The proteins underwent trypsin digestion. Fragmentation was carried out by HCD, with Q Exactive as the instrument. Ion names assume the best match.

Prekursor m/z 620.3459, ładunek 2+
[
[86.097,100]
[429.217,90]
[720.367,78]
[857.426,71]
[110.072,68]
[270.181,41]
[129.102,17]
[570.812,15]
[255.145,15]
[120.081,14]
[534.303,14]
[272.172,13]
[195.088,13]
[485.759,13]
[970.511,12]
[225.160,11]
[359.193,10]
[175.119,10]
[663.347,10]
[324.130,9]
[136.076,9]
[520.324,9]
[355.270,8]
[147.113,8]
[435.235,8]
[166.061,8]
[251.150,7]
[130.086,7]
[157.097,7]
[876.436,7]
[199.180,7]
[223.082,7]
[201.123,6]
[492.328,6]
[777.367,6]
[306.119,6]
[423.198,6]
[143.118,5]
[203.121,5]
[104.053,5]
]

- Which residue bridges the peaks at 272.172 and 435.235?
  The gap is 163.063, which matches tyrosine (Y), residue mass 163.063.

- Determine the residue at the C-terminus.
  Residue: arginine (R).

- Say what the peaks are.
  175.119 [y1]; 272.172 [y2]; 435.235 [y3]; 534.303 [y4]; 663.347 [y5]; 720.367 [y6]; 857.426 [y7]; 429.217 [y7^2]; 970.511 [y8]; 485.759 [y8^2]; 570.812 [y10^2]; 157.097 [b2]; 270.181 [b3]; 520.324 [b5]; 255.145 [y2-17]; 129.102 [a2]; 492.328 [a5]; 195.088 [internal-HG]; 251.150 [internal-IH]; 306.119 [internal-HGE-18]; 324.130 [internal-HGE]; 423.198 [internal-HGEV]; 86.097 [Imm-L/I]; 110.072 [Imm-H]; 136.076 [Imm-Y]

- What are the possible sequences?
    VGLIHGEVYPR: confident, 99%